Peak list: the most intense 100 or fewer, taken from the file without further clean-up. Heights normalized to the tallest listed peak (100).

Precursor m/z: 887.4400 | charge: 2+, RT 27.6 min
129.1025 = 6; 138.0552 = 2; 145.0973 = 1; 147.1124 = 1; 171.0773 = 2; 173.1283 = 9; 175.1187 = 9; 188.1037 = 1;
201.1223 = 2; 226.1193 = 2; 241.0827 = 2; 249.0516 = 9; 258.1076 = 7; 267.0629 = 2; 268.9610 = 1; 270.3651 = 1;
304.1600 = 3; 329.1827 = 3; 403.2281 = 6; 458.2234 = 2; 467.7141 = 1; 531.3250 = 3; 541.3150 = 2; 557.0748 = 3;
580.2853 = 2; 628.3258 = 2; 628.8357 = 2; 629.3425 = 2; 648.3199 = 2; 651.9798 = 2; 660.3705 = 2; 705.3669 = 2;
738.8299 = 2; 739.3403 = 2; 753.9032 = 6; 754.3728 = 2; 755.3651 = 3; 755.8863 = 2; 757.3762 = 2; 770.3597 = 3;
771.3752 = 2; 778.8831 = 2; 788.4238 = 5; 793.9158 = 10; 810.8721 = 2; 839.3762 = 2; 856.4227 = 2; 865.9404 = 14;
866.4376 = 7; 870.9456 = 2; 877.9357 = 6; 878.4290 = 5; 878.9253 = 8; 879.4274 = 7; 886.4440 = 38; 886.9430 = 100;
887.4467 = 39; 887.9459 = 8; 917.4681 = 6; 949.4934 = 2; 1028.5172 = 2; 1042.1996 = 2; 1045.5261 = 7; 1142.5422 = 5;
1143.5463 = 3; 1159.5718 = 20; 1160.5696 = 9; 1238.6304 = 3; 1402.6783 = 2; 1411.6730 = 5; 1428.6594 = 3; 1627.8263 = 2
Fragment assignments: y1 175.12, y2 304.16, y3 403.23, y4 531.33, y5 660.37, y6 788.42, y7 917.47, y8 1045.53, y9 1159.57, y9^2 580.29, b2 201.12, b3 329.18, b4 458.22, y8-17 1028.52, y9-17 1142.54, y11-17 1428.66, a2 173.13, parent-17^2 878.93, QE internal 258.11, parent-17^2 iso1 879.43, y9-17 iso1 1143.55, y9 iso1 1160.57
Peptide: SLQER[+0.9840]NQEQEKVER, toss-up; SLQERNQEQEKVER picked at isotope +1, toss-up

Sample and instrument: Species sampled: Homo sapiens. Conditions of this sample: material: colon mucosa biopsy (sigmoid); clinical group: ulcerative colitis (non-inflamed tissue); method: nanoLC C18, Q Exactive Plus, positive DDA, label-free. The peptides come from proteins digested with trypsin. Spectra were acquired by HCD fragmentation.